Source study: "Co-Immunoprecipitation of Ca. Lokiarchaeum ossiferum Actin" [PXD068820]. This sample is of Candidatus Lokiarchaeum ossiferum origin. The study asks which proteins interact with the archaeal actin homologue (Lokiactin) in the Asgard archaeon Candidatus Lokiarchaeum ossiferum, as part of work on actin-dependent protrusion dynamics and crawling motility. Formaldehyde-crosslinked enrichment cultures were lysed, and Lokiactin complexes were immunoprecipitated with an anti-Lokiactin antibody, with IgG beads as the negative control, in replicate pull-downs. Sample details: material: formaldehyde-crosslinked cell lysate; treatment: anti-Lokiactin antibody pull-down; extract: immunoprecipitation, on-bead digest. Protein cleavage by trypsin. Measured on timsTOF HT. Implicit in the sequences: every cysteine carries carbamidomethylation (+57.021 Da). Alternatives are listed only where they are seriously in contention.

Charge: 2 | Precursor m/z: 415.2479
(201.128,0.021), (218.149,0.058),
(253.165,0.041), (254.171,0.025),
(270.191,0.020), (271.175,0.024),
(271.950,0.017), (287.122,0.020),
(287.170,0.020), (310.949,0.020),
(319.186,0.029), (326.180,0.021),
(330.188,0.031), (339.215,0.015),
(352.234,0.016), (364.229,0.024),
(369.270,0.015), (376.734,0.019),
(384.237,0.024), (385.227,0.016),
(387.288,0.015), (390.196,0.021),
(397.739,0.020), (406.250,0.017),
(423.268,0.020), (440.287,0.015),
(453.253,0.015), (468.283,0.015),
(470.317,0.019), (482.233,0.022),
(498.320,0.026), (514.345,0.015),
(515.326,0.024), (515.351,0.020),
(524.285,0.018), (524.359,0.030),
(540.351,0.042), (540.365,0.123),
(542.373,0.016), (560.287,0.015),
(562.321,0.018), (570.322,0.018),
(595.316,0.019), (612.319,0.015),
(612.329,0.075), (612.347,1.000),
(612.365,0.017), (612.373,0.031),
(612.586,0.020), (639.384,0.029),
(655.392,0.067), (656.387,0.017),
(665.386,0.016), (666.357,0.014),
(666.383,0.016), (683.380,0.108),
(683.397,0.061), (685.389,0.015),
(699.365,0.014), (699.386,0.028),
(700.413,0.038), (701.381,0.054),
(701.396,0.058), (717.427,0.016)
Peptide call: IRVAGDAK
Posterior probability: 80%
Close rivals: none of these 20%
Neutral mass: 828.481 Da
Assignments: 218.15 (y2), 253.17 (b2-NH3), 270.19 (b2), 352.23 (b3-NH3), 390.20 (y4), 423.27 (b4-NH3), 595.32 (b6-NH3), 612.35 (b6), 666.36 (b7-NH3), 683.38 (b7)